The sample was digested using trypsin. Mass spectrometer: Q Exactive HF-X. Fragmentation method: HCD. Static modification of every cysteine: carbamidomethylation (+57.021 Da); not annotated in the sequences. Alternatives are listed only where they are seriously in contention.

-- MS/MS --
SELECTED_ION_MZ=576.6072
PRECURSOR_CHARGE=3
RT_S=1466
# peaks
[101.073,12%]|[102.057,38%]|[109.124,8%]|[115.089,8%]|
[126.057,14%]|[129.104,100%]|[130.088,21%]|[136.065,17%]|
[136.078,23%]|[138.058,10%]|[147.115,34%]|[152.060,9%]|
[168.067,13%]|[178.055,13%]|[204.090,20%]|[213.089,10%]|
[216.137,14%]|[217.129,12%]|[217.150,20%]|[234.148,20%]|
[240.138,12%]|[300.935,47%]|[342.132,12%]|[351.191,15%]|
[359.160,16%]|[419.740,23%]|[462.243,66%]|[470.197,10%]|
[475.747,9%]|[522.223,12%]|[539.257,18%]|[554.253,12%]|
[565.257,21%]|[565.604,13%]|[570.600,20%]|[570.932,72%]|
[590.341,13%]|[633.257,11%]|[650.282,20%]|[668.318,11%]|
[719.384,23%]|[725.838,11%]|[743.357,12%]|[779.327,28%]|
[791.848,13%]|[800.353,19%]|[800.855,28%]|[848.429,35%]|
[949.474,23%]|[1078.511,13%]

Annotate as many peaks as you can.
imm Q at 101.073, imm E at 102.057, y1-H2O at 129.104, y1-NH3 at 130.088, imm Y at 136.078, y1 at 147.115, a2 at 216.137, y2 at 234.148, b3-NH3 at 342.132, y6-H2O(2+) at 351.191, b3 at 359.160, y4 at 462.243, b4 at 522.223, p-H2O(3+) at 570.600, p-NH3(3+) at 570.932, y5 at 590.341, b5-NH3 at 633.257, b5 at 650.282, y6 at 719.384, b6 at 779.327, y13-NH3(2+) at 791.848, y13(2+) at 800.353, y13(2+) iso1 at 800.855, y7 at 848.429, y8 at 949.474, y9 at 1078.511

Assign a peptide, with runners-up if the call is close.
KDDYQETEEKPMSK, 99%

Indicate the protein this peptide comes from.
DnaD domain protein (MX635_07460, A0AAW8RA45, Carnobacterium divergens), residues 448 to 461.

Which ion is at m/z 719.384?
The peak at m/z 719.384 is y6: the last 6 residues (EKPMSK), charge 1+.

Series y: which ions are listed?
y1, y2, y4, y5, y6, y7, y8, y9 and y13.

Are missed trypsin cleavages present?
Missed sites: 1, after K1.